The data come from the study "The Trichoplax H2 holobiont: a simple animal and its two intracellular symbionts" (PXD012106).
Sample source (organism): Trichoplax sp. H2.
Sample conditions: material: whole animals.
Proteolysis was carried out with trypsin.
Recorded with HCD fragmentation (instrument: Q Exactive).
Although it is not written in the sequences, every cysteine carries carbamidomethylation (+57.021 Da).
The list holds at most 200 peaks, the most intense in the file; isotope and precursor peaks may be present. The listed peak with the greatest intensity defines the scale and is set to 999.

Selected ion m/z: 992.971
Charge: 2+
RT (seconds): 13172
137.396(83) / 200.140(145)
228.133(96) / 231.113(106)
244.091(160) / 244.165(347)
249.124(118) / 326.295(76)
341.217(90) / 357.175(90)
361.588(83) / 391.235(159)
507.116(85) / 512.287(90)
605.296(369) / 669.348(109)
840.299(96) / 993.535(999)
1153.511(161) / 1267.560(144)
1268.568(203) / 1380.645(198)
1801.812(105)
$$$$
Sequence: FTENILNGEEM[+15.9949]ATQFPK
Assignment confidence: strong
Chemical formula: C87H133N21O30S; Monoisotopic mass: 1983.9248 Da; Cleavages seen: 6 of 16; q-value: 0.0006; Protein: glutathione transferase (TRIADDRAFT_30702, B3S7H9); Measured neutral mass: 1983.927 Da
Peak annotations:
ion	m/z
int(NI-CO)	200.140
int(NI)	228.133
b2-H2O+	231.113
int(EN)	244.091
y2+	244.165
b2+	249.124
int(NIL)	341.217
int(ENI)	357.175
y3+	391.235
b5+	605.296
y10+	1153.511
y11+	1267.560
y11+ isotope	1268.568
y12+	1380.645